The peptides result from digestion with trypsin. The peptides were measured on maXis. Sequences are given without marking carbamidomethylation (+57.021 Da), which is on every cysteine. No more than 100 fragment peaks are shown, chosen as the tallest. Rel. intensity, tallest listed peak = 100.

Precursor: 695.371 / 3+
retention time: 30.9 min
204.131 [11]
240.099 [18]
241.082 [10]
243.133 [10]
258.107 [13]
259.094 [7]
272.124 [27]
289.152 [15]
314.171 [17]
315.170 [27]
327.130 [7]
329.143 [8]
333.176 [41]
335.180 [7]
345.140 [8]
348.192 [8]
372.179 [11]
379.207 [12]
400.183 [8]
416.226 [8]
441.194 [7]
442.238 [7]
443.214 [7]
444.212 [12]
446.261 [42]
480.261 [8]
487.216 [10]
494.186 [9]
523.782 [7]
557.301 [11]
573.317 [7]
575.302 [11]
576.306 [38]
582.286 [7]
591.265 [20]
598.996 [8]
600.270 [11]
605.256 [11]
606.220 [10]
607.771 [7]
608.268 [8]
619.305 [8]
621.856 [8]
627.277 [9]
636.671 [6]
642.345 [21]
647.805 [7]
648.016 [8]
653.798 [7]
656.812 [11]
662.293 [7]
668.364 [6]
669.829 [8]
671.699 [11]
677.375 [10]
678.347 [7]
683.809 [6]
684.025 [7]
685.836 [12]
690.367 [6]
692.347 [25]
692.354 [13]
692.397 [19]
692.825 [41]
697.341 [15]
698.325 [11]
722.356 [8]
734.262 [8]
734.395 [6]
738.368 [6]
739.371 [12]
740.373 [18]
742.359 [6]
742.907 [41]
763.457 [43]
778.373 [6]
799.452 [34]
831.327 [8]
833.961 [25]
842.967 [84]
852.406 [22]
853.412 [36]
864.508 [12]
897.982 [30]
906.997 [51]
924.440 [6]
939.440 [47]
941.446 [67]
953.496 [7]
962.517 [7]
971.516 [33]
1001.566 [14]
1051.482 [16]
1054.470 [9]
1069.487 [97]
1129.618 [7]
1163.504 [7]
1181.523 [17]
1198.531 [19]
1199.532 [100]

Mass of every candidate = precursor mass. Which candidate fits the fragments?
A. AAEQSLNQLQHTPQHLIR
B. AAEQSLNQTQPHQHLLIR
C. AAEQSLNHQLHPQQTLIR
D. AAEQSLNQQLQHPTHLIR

Chosen: A (AAEQSLNQLQHTPQHLIR).

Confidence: confident
Labelled peaks:
763.457  y6
864.508  y7
1001.566  y8
1129.618  y9
621.856  y10²⁺
742.907  y12²⁺
799.452  y13²⁺
842.967  y14²⁺
906.997  y15²⁺
971.516  y16²⁺
648.016  y16³⁺
272.124  b3
400.183  b4
487.216  b5
677.375  y11-NH3²⁺
734.395  y12-NH3²⁺
833.961  y14-H2O²⁺
897.982  y15-H2O²⁺
962.517  y16-H2O²⁺
582.286  b6-H2O
327.130  EQS-H2O internal
345.140  EQS internal
379.207  LQH internal